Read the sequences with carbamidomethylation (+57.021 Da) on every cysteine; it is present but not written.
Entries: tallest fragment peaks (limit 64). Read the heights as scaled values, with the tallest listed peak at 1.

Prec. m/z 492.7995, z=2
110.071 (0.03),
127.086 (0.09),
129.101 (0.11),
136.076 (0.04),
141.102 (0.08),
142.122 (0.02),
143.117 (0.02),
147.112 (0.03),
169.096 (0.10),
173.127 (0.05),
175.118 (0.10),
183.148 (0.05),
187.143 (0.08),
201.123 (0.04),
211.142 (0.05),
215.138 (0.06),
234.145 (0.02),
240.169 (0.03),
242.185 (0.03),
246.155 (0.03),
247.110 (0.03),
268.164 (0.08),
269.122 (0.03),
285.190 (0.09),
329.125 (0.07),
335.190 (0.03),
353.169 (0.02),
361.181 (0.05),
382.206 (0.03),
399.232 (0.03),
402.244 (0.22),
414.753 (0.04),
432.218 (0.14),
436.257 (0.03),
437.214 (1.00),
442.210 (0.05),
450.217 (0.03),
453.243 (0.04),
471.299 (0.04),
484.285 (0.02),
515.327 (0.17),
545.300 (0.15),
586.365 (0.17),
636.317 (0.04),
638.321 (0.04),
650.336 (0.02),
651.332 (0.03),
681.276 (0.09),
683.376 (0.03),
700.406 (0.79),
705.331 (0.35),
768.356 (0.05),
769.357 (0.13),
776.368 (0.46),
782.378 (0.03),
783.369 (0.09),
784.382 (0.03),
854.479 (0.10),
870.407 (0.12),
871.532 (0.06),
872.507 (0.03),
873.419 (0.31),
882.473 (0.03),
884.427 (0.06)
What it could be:
* IK[Carbamyl]NAIGVAR - 90%
Calculated mass: 983.5876 Da
Mass error: -3.2 ppm
Matched intensity: 30%
Source protein: N(4)-(beta-N-acetylglucosaminyl)-L-asparaginase (AGA, P20933)
Protein positions: 108-116
Order not shown by the fragments: G6-V7
Fragment annotation: 175.12 -> y1, 246.16 -> y2, 268.16 -> b2-NH3, 285.19 -> b2, 382.21 -> b3-NH3, 399.23 -> b3, 402.24 -> y4, 436.26 -> y8++, 453.24 -> b4-NH3, 484.29 -> p-NH3++, 515.33 -> y5, 586.37 -> y6, 683.38 -> y7-NH3, 700.41 -> y7, 854.48 -> y8-NH3

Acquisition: The sample material stems from Homo sapiens. Biopsy ground in liquid nitrogen, TCA/acetone precipitation, urea solubilisation, reduction/alkylation, trypsin digestion; EASY-nLC 1200 nanoflow LC, Orbitrap Exploris 480, label-free. Sample details: material: colon biopsy tissue; clinical group: severe ulcerative colitis; treatment: none (no infliximab history). Digested with trypsin. Instrument = Orbitrap Exploris 480; fragmentation = HCD.